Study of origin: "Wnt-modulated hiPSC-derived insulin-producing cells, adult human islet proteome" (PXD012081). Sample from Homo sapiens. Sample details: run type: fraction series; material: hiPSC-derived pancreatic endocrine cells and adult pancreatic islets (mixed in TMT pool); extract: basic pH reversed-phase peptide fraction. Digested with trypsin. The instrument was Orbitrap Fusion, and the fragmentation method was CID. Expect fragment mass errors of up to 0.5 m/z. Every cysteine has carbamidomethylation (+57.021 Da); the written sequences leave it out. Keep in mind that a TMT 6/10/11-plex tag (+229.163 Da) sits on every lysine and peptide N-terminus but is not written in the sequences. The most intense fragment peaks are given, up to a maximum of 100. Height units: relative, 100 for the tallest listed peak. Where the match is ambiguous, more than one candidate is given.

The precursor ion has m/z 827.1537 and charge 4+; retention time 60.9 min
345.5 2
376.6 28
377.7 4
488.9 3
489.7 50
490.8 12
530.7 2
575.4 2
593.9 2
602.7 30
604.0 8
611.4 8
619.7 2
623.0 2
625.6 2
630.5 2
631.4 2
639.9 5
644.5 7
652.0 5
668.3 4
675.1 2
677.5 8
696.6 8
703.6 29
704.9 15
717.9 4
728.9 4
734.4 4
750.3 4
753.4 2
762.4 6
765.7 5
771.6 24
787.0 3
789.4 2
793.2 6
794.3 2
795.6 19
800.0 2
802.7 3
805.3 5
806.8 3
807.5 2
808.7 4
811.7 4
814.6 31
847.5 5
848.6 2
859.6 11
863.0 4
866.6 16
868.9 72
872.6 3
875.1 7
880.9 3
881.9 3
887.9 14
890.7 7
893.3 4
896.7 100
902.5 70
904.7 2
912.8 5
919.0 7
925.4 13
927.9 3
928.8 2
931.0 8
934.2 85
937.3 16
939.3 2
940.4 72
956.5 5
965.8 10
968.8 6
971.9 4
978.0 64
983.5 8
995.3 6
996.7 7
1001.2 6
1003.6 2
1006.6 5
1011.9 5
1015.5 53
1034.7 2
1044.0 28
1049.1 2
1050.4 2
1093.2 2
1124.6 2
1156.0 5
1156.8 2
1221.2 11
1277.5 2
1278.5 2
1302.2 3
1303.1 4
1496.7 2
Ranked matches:
1. DGQPCM(+15.99)DHDRQTGEGVGPQEYTLLK (confident, 99%)
Molecular formula: C133[13C]8H223N37[15N]2O48S2
Monoisotopic mass: 3304.5858 Da
Explained intensity: 24%
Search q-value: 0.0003
Species: Homo sapiens
Observed mass: 3304.586 Da
Order taken from the database: D1-R10, Q11-G13, V16-E20
Assigned peaks: 376.6 y1+ | 489.7 y2+ | 602.7 y3+ | 703.6 y4+ | 866.6 y5+ | 925.4 y15++ | 872.6 b13++ | 937.3 b14++ | 965.8 b15++ | 1302.2 b21++ | 902.5 b22+++ | 377.7 y1+ M+1 | 490.8 y2+ M+1